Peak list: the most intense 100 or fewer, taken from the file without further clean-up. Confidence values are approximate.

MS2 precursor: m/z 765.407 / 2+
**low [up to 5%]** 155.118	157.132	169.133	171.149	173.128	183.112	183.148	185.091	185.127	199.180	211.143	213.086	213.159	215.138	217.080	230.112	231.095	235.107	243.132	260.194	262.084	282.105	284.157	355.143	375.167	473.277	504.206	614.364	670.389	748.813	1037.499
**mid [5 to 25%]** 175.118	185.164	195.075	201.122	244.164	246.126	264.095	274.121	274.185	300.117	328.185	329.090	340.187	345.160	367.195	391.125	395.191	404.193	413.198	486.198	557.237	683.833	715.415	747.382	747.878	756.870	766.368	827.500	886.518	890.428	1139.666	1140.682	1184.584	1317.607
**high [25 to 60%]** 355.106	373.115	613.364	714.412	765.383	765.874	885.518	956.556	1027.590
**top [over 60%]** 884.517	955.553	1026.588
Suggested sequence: ETC(cam)IAAGITPIEVR
Chance of being right: 0.90
Other possibilities: none found
Modifications: carbamidomethylation on C3; Molecular formula: C65H112N18O22S; Calculated mass: 1528.7919 Da; Order not shown by the fragments: E1-T2, P10-E12
Peak identities: 175.118 = y1, 274.185 = y2, 613.364 = y5, 714.412 = y6, 827.500 = y7, 884.517 = y8, 955.553 = y9, 1026.588 = y10, 1139.666 = y11, 231.095 = b2, 391.125 = b3, 504.206 = b4, 213.086 = b2-H2O, 373.115 = b3-H2O, 486.198 = b4-H2O, 557.237 = b5-H2O, 157.132 = IA-CO internal, 183.148 = PI-CO internal, 185.127 = IA internal, 211.143 = PI internal, 215.138 = IT internal, 243.132 = IE internal, 246.126 = C(cam)I-CO internal, 262.084 = TC(cam) internal, 274.121 = C(cam)I internal, 340.187 = PIE internal, 345.160 = C(cam)IA internal, 375.167 = TC(cam)I internal, 614.364 = y5 M+1, 715.415 = y6 M+1, 885.518 = y8 M+1, 886.518 = y8 M+2, 956.556 = y9 M+1, 1027.590 = y10 M+1

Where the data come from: For digestion, trypsin was used. Instrument | Q Exactive.